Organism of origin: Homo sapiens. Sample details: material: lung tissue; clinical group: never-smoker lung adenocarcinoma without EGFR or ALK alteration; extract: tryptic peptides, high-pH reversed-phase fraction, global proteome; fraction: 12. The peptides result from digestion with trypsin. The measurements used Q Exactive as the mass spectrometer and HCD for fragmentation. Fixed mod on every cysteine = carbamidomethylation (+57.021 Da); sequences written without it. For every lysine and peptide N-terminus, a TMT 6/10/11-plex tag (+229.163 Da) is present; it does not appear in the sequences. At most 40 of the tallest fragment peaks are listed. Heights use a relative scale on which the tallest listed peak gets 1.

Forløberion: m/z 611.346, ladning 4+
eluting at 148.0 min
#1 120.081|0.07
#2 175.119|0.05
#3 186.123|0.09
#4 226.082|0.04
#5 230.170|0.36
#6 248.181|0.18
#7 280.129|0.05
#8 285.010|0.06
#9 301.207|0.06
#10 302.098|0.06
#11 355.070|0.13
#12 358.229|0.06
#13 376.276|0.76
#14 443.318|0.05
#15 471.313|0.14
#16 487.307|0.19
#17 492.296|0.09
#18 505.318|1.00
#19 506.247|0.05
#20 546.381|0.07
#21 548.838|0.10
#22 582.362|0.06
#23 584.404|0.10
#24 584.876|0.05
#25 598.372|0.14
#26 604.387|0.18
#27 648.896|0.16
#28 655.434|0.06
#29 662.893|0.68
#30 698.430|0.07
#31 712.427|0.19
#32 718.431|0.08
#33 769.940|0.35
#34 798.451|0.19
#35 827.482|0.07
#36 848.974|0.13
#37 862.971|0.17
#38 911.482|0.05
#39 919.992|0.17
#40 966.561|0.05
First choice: AGLLAGDRLVEVN(+0.98)GENVEK - confident, 99%
Elemental formula: C100[13C]8H182N26[15N]2O35 | Bonds covered: 16 of 18 | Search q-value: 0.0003 | Protein match: Na(+)/H(+) exchange regulatory cofactor NHE-RF1 (NHERF1, O14745) | Position in protein: 51-69 | Observed mass: 2441.355 Da | Order taken from the database: L4-A5, G6-D7
Annotation: y2 505.318; y1 376.276; b11^2 662.893; cleaved tag 230.170; b13^2 769.940; b14^2 798.451; b12^2 712.427; y2-18 487.307; y3 604.387; b16^2 919.992; b15^2 862.971; b3 471.313; b10^2 598.372; b9^2 548.838; b8^2 492.296; y4 718.431; b7 827.482; b2 358.229; internal-N(+0.98)GE 302.098; b1 301.207; b5 655.434; a3 443.318; b16-17^2 911.482; b8-17 966.561